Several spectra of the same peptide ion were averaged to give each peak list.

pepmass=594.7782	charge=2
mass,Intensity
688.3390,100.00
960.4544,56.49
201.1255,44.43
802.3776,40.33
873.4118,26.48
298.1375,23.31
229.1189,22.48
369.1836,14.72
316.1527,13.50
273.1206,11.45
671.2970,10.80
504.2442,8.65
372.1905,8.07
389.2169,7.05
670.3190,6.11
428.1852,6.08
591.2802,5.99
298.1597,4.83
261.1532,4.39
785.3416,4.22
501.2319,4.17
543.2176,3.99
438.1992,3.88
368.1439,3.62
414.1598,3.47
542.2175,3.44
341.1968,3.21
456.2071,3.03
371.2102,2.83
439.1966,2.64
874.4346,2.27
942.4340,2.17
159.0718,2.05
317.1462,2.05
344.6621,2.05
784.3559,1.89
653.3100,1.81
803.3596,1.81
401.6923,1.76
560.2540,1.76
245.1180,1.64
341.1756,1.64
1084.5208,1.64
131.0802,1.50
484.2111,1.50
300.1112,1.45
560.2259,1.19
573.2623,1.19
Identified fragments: y6 688.3390 | y9 960.4544 | a2 201.1255 | y7 802.3776 | y8 873.4118 | b3-H2O 298.1375 | b2 229.1189 | b4-H2O 369.1836 | b3 316.1527 | SAN internal 273.1206 | y6-NH3 671.2970 | y4 504.2442 | y3-NH3 372.1905 | y3 389.2169 | y6-H2O 670.3190 | PSDQ internal 428.1852 | y5 591.2802 | y2 261.1532 | y7-NH3 785.3416 | b5 501.2319 | NPSD internal 414.1598 | PSDQN internal 542.2175 | y3-H2O 371.2102 | y9-H2O 942.4340 | y6²⁺ 344.6621 | y7-H2O 784.3559 | y7²⁺ 401.6923 | b5-NH3 484.2111 | y5-H2O 573.2623
Call: DLSANPSDQNK (confident, 99%)
Modifications: none
Bond coverage: 8 of 10

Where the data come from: The origin of the sample is Zea mays. Fragmentation was carried out by CID.